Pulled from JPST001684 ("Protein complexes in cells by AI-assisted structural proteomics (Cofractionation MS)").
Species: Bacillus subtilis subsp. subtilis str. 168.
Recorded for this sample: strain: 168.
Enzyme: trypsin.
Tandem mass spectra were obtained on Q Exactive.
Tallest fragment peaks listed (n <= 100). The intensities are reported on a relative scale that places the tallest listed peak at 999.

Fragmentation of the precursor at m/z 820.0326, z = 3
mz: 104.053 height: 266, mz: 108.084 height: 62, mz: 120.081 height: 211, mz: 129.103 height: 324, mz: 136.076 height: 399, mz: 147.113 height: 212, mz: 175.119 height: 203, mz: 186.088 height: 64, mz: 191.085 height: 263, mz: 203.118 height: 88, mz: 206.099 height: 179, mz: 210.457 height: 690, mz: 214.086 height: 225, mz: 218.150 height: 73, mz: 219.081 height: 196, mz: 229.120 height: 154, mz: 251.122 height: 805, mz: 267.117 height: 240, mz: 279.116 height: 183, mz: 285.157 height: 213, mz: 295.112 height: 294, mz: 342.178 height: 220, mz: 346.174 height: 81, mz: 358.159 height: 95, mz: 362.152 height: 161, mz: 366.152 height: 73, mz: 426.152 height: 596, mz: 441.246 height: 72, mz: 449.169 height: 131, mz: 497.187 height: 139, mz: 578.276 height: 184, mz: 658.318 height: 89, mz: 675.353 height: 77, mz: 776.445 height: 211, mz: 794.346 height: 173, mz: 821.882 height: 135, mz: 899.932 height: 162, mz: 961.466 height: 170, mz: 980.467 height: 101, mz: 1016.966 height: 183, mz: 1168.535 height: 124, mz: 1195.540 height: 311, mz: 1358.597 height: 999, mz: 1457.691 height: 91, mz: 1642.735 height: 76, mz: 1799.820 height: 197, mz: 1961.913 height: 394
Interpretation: M(ox)FMAYGVNAVYGTDKSESAMNR
Certainty: 0.55
Other candidates: MFM(ox)AYGVNAVYGTDKSESAMNR [0.45]
Same sequence; the site is what is uncertain.
Protein: NAD-dependent malic enzyme 1 (mleA, P54572) | Residues: 278-299
Assigned peaks, taking the likeliest candidate:
y1: 175.12
y5: 578.28
y7: 794.35
y11: 1195.54
y12: 1358.60
y13: 1457.69
y15: 1642.74
y15++: 821.88
y17++: 899.93
y18: 1961.91
y19++: 1016.97
b2: 295.11
b3: 426.15
b4: 497.19
b3-CH4SO: 362.15
a2: 267.12
NA internal: 186.09
FM-CO internal: 251.12
FM internal: 279.12
VNA internal: 285.16
GVNA internal: 342.18
MAY internal: 366.15
imm. M: 104.05
imm. F: 120.08
imm. Y: 136.08